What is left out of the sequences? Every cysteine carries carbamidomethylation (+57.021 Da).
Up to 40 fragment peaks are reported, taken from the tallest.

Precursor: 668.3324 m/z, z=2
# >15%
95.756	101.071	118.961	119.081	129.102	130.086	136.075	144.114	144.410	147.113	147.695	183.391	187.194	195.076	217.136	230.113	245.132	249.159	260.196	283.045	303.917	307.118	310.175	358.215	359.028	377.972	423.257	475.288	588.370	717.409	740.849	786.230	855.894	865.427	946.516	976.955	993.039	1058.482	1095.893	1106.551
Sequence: TQCTQEISQLK
Confidence in the match: 0.99
Alternative assignments: none found
Calculated monoisotopic mass: 1334.6500 Da
Mass error: +0.2 ppm
Share of listed intensity explained: 30%
Bond coverage: 7 of 10
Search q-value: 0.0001
Source protein: Desmoplakin (DSP, A0A671Y523)
Measured neutral mass: 1334.650 Da
Residues whose order the peaks leave open: T1-Q2, T4-Q5, S8-Q9
Ion assignments: {"101.07": "imm. Q", "129.10": "y1-H2O", "130.09": "y1-NH3", "147.11": "y1", "230.11": "b2", "260.20": "y2", "475.29": "y4", "588.37": "y5", "717.41": "y6", "946.52": "y8", "1106.55": "y9"}

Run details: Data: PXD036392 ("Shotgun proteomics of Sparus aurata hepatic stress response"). The biological material was derived from Sparus aurata. Recorded for this sample: material: liver; trial: net handling; time: 45 days. The sample was digested using trypsin. The measurements were made on Q Exactive.